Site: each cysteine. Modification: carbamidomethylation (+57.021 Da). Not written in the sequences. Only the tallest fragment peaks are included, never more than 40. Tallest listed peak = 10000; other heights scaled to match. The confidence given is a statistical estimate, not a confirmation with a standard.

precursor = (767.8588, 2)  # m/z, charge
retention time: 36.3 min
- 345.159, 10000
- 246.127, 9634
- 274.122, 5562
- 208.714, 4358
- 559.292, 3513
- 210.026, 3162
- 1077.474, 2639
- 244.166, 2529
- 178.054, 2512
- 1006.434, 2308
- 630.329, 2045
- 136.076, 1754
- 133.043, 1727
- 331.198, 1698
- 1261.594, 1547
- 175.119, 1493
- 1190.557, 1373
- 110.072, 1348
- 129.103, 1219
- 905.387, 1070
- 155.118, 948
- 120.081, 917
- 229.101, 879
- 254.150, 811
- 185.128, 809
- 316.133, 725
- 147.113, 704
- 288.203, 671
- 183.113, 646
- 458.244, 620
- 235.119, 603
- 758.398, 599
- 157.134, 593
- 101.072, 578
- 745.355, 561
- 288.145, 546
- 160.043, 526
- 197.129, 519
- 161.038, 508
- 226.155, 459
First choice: CLALATCDAPMSPK
Probability correct: 99%
Precursor error: +2.7 ppm | Explained intensity: 70% | Bonds covered: 11 of 13 | Neutral mass: 1533.703 Da
Interpreted peaks: {"b3": 345.159, "a2": 246.127, "b2": 274.122, "y5": 559.292, "y10": 1077.474, "y2": 244.166, "y9": 1006.434, "b6": 630.329, "a1": 133.043, "y3": 331.198, "y12": 1261.594, "y11": 1190.557, "y1-H2O": 129.103, "b8": 905.387, "internal-PM": 229.101, "internal-LA": 185.128, "internal-PMS": 316.133, "y1": 147.113, "b4": 458.244, "internal-LA-CO": 157.134, "y7": 745.355, "y2-H2O": 226.155}

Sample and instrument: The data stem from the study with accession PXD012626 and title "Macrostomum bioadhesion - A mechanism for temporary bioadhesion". Material from Macrostomum lignano was analysed. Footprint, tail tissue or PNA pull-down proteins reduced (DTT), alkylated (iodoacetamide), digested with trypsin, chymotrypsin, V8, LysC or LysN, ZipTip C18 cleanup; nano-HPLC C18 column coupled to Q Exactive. The sample: strain: DV1; material: tail tissue; extract: deglycosylated. The proteins underwent trypsin digestion. Fragmentation was carried out by HCD, with Q Exactive as the instrument.